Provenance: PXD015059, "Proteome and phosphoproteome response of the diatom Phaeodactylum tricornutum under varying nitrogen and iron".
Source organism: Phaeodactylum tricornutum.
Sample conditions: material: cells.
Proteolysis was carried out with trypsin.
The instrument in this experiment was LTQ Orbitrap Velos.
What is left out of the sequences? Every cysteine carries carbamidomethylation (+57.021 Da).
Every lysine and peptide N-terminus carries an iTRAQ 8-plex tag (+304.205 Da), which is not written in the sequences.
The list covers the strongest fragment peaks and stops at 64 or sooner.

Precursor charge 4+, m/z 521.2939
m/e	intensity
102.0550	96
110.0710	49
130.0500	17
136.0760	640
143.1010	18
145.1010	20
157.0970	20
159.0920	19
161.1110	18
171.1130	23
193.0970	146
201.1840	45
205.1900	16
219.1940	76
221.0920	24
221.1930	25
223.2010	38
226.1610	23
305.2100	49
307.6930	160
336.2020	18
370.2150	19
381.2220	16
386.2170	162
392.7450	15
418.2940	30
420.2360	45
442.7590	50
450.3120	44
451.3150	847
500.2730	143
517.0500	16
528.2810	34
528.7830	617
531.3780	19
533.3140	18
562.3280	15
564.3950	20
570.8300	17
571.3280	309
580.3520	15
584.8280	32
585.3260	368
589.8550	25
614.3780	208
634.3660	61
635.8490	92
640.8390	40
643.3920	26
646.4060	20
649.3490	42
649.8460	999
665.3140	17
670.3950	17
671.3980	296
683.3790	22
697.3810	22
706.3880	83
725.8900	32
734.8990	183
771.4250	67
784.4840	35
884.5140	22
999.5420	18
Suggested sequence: DTIHIDGIELGYK
Conf.: 99%
Also possible: none in contention
PTMs: only the fixed ones
Calculated monoisotopic mass: 2081.1618 Da
Protein: Isocitrate dehydrogenase [NAD(+)] 1, mitochondrial (IDH1, B7G620)
Protein positions: 168-180
Stretches of unproven order: T2-I3
Ion assignments:
649.8460: b9^2
451.3150: y1
136.0760: imm. Y
528.7830: b7^2
585.3260: b8^2
671.3980: y3
614.3780: y2
734.8990: b11^2
386.2170: b4^2
307.6930: y2^2
193.0970: int. GY-28
500.2730: b6^2
102.0550: imm. E
706.3880: b10^2
771.4250: b4
634.3660: b3
442.7590: b5^2
305.2100: cleaved tag
110.0710: imm. H
420.2360: b1
640.8390: b9-18^2
784.4840: y4
725.8900: b11-18^2
221.0920: int. GY
226.1610: y1^2
171.1130: int. GI
884.5140: b5
697.3810: b10-18^2
533.3140: y7-18^2
999.5420: b6
336.2020: y3^2
392.7450: y4^2